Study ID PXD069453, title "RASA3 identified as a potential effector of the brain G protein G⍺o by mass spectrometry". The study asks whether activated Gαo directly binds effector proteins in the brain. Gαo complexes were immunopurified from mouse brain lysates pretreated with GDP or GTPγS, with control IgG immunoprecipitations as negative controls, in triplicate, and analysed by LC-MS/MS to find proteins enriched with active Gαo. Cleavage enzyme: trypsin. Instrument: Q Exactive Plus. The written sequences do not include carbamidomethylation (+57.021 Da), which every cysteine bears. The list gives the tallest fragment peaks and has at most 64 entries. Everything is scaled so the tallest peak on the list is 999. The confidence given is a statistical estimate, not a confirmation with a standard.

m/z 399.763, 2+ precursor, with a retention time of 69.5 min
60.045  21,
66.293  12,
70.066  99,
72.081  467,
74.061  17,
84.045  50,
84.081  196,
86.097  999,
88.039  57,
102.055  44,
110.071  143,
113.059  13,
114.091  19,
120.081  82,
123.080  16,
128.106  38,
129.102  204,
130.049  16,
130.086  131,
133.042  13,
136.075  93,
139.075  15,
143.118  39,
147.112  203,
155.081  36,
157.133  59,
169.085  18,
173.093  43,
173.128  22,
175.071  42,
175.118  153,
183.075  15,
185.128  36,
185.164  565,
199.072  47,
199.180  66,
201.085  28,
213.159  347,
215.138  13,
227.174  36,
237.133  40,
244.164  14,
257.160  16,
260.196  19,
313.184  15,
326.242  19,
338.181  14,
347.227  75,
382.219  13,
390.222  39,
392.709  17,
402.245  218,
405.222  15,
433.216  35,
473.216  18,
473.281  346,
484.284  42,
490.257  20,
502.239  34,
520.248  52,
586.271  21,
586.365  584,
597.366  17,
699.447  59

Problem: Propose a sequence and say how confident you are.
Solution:
* VLLAGAVR (0.95)

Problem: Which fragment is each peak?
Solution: 86.097 -> imm(L/I); 586.365 -> y6; 185.164 -> a2; 72.081 -> imm(V); 213.159 -> b2; 473.281 -> y5; 402.245 -> y4; 175.118 -> y1; 199.180 -> int. LL-CO; 699.447 -> y7; 157.133 -> int. LA-CO; 185.128 -> int. LA; 227.174 -> int. LL; 326.242 -> b3; 257.160 -> y2-NH3; 313.184 -> int. LAGA